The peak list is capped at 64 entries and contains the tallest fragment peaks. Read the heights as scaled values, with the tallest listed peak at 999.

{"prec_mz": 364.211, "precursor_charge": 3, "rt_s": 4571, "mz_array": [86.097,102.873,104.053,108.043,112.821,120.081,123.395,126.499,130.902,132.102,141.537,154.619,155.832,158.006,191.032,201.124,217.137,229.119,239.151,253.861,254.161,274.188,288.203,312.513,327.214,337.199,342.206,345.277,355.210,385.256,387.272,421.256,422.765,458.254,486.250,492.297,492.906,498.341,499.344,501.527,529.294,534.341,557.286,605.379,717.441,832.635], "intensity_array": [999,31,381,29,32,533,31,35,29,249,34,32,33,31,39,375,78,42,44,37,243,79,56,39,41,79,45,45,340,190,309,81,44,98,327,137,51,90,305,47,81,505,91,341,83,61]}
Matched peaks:
86.10,L/I immonium
104.05,M immonium
120.08,F immonium
132.10,y1
254.16,b2
288.20,y2
327.21,a3
337.20,b3-H2O
355.21,b3
387.27,y3
458.25,a4
486.25,b4
529.29,a5
534.34,y4
557.29,b5
605.38,y5
Best candidate: RPTMAFVRL
Conf.: very strong, 99%
Other contenders: none
Modifications: none
Formula: C49H83N15O11S
Monoisotopic mass: 1089.6117 Da
Protein: Anion exchange protein 2 (SLC4A2, P04920)
Organism: Homo sapiens
Measured neutral mass: 1089.611 Da

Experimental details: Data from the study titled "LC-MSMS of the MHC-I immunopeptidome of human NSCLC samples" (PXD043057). This one is from Homo sapiens. Sample conditions: material: lung tumor tissue; clinical group: non-small cell lung carcinoma; extract: MHC class I immunoprecipitation (W6/32), eluted peptides. The spectra come from peptides that were not subjected to protease digestion. Instrument | orbitrap.